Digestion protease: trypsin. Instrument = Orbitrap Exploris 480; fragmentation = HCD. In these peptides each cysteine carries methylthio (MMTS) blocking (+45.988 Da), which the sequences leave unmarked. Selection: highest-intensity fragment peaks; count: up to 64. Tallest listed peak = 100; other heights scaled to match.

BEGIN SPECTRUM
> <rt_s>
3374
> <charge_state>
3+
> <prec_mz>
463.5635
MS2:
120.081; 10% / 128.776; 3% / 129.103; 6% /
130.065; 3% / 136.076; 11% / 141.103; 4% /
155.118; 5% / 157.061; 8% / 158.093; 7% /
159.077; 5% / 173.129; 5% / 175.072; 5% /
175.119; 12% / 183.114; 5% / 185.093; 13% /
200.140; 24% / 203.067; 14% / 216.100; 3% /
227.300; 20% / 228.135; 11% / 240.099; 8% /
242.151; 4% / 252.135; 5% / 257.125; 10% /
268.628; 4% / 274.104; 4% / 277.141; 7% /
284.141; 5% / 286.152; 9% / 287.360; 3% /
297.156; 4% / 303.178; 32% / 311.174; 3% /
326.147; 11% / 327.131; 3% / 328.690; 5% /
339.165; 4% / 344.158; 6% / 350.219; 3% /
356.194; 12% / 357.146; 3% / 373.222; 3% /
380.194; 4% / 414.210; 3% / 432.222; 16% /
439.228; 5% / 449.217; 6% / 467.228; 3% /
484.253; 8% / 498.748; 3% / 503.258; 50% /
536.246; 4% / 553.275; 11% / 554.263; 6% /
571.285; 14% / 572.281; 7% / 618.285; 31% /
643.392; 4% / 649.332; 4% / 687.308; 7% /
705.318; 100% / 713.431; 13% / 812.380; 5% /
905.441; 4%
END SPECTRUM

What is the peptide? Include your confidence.
#1 NLQQSISDAEQR	near certain, 99%

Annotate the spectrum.
y1 175.119; y2 303.178; y3 432.222; y4 503.258; y4++ 252.135; y5 618.285; y6 705.318; y8 905.441; b2 228.135; b3 356.194; b4 484.253; b5 571.285; y1-NH3 158.093; y2-NH3 286.152; y3-H2O 414.210; y6-H2O 687.308; y6-H2O++ 344.158; b3-NH3 339.165; b4-NH3 467.228; b5-H2O 553.275; b5-NH3 554.263; a2 200.140; int(SD-CO) 175.072; int(SD) 203.067; int(QS) 216.100; int(LQ) 242.151; int(QQ) 257.125; int(SDA) 274.104

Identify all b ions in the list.
b2, b3, b4 and b5.

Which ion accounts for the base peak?
Assignment for m/z 705.318: y6, i.e. the last 6 residues (SDAEQR), charge 1+.

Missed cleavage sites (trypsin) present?
No missed cleavages.

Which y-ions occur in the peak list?
y1, y2, y3, y4, y5, y6 and y8.